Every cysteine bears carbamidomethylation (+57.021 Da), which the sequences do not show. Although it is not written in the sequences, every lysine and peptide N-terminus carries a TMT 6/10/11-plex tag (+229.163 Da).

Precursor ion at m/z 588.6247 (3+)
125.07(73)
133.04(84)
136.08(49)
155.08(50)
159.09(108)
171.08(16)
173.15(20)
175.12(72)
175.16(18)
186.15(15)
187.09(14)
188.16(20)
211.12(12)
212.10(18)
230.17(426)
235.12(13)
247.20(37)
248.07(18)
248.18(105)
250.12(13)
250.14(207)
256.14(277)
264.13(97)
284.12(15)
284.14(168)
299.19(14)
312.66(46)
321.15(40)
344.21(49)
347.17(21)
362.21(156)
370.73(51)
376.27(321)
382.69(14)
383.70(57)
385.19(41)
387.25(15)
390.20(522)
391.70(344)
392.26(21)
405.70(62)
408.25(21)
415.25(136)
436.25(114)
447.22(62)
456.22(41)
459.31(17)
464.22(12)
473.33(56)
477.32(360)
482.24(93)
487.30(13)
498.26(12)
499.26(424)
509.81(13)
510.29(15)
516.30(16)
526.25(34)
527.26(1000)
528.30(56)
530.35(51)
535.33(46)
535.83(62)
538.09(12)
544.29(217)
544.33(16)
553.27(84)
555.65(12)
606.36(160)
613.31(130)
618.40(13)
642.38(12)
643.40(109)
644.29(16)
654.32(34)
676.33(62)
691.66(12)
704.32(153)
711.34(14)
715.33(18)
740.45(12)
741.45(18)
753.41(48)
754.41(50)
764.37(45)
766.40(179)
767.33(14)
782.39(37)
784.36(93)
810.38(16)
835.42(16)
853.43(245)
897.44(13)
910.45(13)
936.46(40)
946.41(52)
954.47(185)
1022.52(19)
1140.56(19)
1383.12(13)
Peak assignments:
376.27	y1 +K
477.32	y2 +T
606.36	y3 +E
766.40	y4 +C
383.70	y4²⁺
853.43	y5 +S
954.47	y6 +T
1140.56	y7 +W
390.20	b1 +C
527.26	b2 +H
264.13	b2²⁺
312.66	b3²⁺ +P
405.70	b4²⁺ +W
456.22	b5²⁺ +T
459.31	y2-H2O
835.42	y5-H2O
936.46	y6-H2O
447.22	b5-H2O²⁺
362.21	a1
499.26	a2
235.12	internal HP
248.07	internal SC
256.14	internal PW-CO
284.14	internal PW
385.19	internal PWT
133.04	imm C(cam)
159.09	imm W
230.17	tag ion
Sequence: CHPWTSCETK
Confidence in the match: very high
Calculated mass: 1762.8537 Da | From protein: Tumor necrosis factor receptor superfamily member 5 (CD40, P25942) | Taxon: Homo sapiens | Neutral mass: 1762.852 Da | Stretches of unproven order: none

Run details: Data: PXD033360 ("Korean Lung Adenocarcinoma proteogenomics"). Source species: Homo sapiens. Sample details: material: lung tissue; clinical group: never-smoker lung adenocarcinoma without EGFR or ALK alteration; extract: tryptic peptides, high-pH reversed-phase fraction, global proteome; fraction: 19. The digest was prepared with trypsin. Precursors were fragmented using HCD; instrument: Q Exactive.